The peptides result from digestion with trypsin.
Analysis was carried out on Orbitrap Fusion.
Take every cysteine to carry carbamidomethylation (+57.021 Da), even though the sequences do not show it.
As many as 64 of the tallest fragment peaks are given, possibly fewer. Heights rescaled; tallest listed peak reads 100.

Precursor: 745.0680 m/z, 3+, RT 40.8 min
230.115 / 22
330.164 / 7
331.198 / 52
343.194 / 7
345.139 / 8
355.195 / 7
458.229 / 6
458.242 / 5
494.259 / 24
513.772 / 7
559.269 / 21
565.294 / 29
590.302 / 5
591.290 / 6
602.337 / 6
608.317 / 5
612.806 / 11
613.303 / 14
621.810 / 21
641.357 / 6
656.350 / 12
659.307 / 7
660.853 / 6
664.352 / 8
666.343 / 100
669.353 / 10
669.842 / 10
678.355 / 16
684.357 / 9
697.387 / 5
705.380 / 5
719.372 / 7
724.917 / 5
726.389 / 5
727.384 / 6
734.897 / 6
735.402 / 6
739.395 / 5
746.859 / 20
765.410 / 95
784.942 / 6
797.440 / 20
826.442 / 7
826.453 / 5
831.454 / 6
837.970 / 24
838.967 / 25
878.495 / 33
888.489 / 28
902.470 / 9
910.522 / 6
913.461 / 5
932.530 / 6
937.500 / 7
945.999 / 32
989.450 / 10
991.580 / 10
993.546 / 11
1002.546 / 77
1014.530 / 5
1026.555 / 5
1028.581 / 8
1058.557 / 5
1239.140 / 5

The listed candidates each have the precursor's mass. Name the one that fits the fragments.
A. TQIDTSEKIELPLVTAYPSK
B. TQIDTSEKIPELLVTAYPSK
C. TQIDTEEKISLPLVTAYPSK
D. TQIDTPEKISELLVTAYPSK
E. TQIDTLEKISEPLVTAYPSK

Option D: TQIDTPEKISELLVTAYPSK. The b and y ions that match come to 16 for A, 18 for B, 17 for C, 22 for D and 16 for E.

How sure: 0.99
Ion assignments:
y6	666.343
y7	765.410
y18^2	1002.546
y3	331.198
y8	878.495
y17^2	945.999
y5	565.294
y16^2	888.489
y4	494.259
y15^2	837.970
b2	230.115
b11^2	621.810
b5	559.269
b12^2	678.355
b11-NH3^2	613.303
y18-H2O^2	993.546
b11-H2O^2	612.806
b12-H2O^2	669.353
b12-NH3^2	669.842
y9	991.580
int(PEKISE)	684.357
int(IDT)	330.164
b3	343.194
b9^2	513.772
y17-NH3^2	937.500
int(PEK)	355.195
b15-NH3^2	826.442
b4	458.229
b13^2 isotope	735.402
b13^2	734.897
b13-NH3^2	726.389
p-NH3^3	739.395
b8	913.461
b9	1026.555
y13^2	724.917